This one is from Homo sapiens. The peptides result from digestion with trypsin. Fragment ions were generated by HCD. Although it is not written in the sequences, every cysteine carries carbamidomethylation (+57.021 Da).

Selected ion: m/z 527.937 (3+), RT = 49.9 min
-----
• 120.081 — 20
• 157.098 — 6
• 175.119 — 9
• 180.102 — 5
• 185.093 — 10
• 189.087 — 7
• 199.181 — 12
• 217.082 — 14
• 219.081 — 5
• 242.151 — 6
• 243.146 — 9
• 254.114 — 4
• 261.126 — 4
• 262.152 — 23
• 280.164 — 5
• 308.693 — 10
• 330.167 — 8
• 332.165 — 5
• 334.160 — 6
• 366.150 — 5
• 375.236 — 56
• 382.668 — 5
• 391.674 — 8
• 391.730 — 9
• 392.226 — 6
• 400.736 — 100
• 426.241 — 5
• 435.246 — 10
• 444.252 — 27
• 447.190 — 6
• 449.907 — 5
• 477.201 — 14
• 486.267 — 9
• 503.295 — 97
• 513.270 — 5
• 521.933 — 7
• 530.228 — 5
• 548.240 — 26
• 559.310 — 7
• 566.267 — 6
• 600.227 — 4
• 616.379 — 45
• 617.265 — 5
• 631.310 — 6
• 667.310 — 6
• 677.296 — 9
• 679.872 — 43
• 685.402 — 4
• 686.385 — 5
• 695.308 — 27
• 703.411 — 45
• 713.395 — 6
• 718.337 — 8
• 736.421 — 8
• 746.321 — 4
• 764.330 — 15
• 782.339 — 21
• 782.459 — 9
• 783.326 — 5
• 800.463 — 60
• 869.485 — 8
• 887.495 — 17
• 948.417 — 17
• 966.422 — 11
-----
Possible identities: {"TDLM[+15.9949]AFSPSLQLSR": "very strong, 99%"}
Modified residues: oxidation on M4
Elemental formula: C68H112N18O23S
Theoretical neutral mass: 1580.7868 Da
From protein: Protocadherin alpha-12 (PCDHA12, Q9UN75)
Taxon: Homo sapiens
Observed mass: 1580.789 Da
Peak labels:
* 120.08 = immonium F
* 157.10 = internal SP-CO
* 175.12 = y1
* 185.09 = internal SP
* 189.09 = a2
* 217.08 = b2
* 219.08 = internal M[+15.9949]A
* 242.15 = internal LQ
* 243.15 = y4-H2O(2+)
* 261.13 = internal LM[+15.9949]
* 262.15 = y2
* 308.69 = y5(2+)
* 330.17 = b3
* 332.17 = internal LM[+15.9949]A
* 366.15 = internal M[+15.9949]AF
* 375.24 = y3
* 391.73 = y7-H2O(2+)
* 392.23 = y7-NH3(2+)
* 400.74 = y7(2+)
* 435.25 = y8-H2O(2+)
* 444.25 = y8(2+)
* 447.19 = internal DLM[+15.9949]A
* 477.20 = b4
* 486.27 = y4-NH3
* 503.30 = y4
* 521.93 = precursor-H2O(3+)
* 530.23 = b5-H2O
* 548.24 = b5
* 616.38 = y5
* 631.31 = b6-CH4SO
* 667.31 = a6
* 677.30 = b6-H2O
* 685.40 = y6-H2O
* 686.39 = y6-NH3
* 695.31 = b6
* 703.41 = y6
* 718.34 = b7-CH4SO
* 764.33 = b7-H2O
* 782.34 = b7
* 782.46 = y7-H2O
* 800.46 = y7
* 869.49 = y8-H2O
* 887.50 = y8
* 948.42 = b9-H2O
* 966.42 = b9